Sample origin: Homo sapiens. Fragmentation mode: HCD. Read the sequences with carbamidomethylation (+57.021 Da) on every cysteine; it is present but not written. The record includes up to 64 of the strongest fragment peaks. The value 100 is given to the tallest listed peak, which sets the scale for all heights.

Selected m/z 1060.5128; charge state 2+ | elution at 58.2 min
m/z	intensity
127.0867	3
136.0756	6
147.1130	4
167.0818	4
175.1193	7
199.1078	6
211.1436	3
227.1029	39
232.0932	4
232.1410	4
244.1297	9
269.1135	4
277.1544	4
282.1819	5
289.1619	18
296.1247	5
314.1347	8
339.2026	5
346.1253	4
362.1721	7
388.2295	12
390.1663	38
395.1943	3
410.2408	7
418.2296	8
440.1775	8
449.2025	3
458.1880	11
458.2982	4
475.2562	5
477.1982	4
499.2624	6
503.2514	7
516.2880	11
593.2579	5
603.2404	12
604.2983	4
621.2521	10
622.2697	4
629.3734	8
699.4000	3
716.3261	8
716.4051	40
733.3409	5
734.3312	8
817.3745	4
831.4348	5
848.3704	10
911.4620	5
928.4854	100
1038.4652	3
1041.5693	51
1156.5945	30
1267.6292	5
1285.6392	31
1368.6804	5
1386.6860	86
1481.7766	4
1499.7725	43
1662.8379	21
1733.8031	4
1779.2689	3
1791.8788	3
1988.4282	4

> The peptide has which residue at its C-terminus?
The residue is arginine (R).

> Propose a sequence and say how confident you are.
SGSPEYLTEDLPDSIQVGGR - almost certain, 99%

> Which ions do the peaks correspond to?
y1 175.1193; y2 232.1410; y3 289.1619; y4 388.2295; y5 516.2880; y6 629.3734; y7 716.4051; y8 831.4348; y9 928.4854; y10 1041.5693; y11 1156.5945; y12 1285.6392; y13 1386.6860; y14 1499.7725; y15 1662.8379; y16 1791.8788; b3 232.0932; b5 458.1880; b6 621.2521; b7 734.3312; y5-NH3 499.2624; y9-NH3 911.4620; y12-H2O 1267.6292; y13-H2O 1368.6804; b5-H2O 440.1775; b6-H2O 603.2404; b7-H2O 716.3261; b8-H2O 817.3745; a6 593.2579; internal PE-CO 199.1078; internal LP 211.1436; internal PE 227.1029; internal YL 277.1544; internal SPE-H2O 296.1247; internal SPE 314.1347; internal TED 346.1253; internal PEY 390.1663; internal SPEY 477.1982; internal PEYL 503.2514; internal PEYLT 604.2983; internal PEYLTE 733.3409; immonium Y 136.0756